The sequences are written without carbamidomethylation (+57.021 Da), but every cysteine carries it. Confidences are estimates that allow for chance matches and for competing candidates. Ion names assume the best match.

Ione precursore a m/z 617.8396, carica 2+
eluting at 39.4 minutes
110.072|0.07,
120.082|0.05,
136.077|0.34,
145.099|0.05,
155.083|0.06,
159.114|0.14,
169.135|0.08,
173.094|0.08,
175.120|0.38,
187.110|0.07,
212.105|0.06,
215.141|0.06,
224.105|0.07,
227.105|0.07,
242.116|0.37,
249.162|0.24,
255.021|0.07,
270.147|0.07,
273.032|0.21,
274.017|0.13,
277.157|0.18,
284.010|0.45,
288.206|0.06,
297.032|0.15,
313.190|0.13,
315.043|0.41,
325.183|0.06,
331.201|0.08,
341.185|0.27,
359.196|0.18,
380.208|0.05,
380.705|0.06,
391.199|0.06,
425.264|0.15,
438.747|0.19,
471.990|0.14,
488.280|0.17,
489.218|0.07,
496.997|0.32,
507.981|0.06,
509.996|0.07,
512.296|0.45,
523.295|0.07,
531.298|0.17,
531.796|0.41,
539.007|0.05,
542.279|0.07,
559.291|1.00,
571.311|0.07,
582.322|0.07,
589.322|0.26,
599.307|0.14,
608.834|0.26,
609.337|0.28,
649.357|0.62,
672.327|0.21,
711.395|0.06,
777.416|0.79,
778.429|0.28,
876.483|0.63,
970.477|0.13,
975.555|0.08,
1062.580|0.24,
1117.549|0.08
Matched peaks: 175.120 -> y1, 288.206 -> y2, 425.264 -> y3, 512.296 -> y4, 649.357 -> y5, 325.183 -> y5^2, 777.416 -> y6, 876.483 -> y7, 438.747 -> y7^2, 975.555 -> y8, 488.280 -> y8^2, 1062.580 -> y9, 531.796 -> y9^2, 582.322 -> y10^2, 173.094 -> b2, 359.196 -> b4, 380.208 -> y6-H2O^2, 380.705 -> y6-NH3^2, 155.083 -> b2-H2O, 242.116 -> b3-H2O, 341.185 -> b4-H2O, 145.099 -> a2, 331.201 -> a4, 608.834 -> precursor-H2O^2, 609.337 -> precursor-NH3^2, 159.114 -> internal SV-CO, 187.110 -> internal SV, 110.072 -> H immonium
Interpretation: ATSVVQHSHLR (0.99)
Mods: none; Mass error: +5.5 ppm; Matched intensity: 51%; Bonds covered: 10 of 10; Taxon: Homo sapiens; Measured neutral mass: 1233.665 Da

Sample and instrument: Sample from Homo sapiens. How were the ions fragmented? By HCD.